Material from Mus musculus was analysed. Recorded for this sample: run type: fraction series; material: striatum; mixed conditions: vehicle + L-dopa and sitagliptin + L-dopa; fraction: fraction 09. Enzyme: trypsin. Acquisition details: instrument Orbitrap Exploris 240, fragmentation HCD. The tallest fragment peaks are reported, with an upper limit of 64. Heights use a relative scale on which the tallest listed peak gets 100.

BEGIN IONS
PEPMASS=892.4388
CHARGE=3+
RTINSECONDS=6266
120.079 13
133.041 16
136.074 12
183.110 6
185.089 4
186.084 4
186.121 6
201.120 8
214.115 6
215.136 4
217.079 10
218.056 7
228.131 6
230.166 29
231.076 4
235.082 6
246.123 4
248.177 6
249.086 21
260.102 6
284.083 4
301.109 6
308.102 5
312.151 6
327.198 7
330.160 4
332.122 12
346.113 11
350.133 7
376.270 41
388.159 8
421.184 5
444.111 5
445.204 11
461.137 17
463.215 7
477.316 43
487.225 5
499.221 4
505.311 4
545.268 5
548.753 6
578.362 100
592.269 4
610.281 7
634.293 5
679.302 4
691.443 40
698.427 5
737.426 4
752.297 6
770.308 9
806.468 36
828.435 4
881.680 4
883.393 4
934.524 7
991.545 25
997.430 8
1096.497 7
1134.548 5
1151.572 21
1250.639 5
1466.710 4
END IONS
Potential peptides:
#1 M[Oxidation]TTLFC[Carbamidomethyl]INVLSEVC[Carbamidomethyl]GQDITTK[TMT6plex]: confident, 99%
Modified residues: oxidation on M1, carbamidomethylation on C6, carbamidomethylation on C14 and a TMT 6/10/11-plex tag on K21; Formula: C111[13C]4H192N27[15N]O38S3; Theoretical neutral mass: 2674.3219 Da; Mass error: -10.2 ppm; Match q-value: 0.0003; Species: Mus musculus; Precursor neutral mass: 2674.295 Da
Identified fragments:
578.362 → y3+
477.316 → y2+
376.270 → y1+
691.443 → y4+
806.468 → y5+
230.166 → tag ion
991.545 → y7+
249.086 → b2+
1151.572 → y8+
461.137 → int. C[Carbamidomethyl]GQD
133.041 → immonium C(cam)
120.079 → immonium F
332.122 → b3-H2O+
445.204 → b4-H2O+
346.113 → int. C[Carbamidomethyl]GQ
217.079 → int. SE
770.308 → b6+
997.430 → b8+
388.159 → int. C[Carbamidomethyl]IN
201.120 → int. LS
610.281 → b5+
218.056 → int. C[Carbamidomethyl]G
1096.497 → b9+
463.215 → b4+
934.524 → y6+
350.133 → b3+
327.198 → int. INV
301.109 → int. GQD
186.121 → int. NV-CO
312.151 → int. LSE-H2O
752.297 → b6-H2O+
214.115 → int. NV
260.102 → int. VC[Carbamidomethyl]
228.131 → int. IN
183.110 → int. LS-H2O
487.225 → int. C[Carbamidomethyl]INV
308.102 → int. FC[Carbamidomethyl]
421.184 → int. LFC[Carbamidomethyl]
1250.639 → y9+
1134.548 → y8-NH3+
883.393 → b7+
330.160 → int. LSE
592.269 → b5-H2O+
215.136 → int. TL
231.076 → b2-H2O+
185.089 → b2-CH4SO+
1466.710 → y11+
186.084 → int. GQ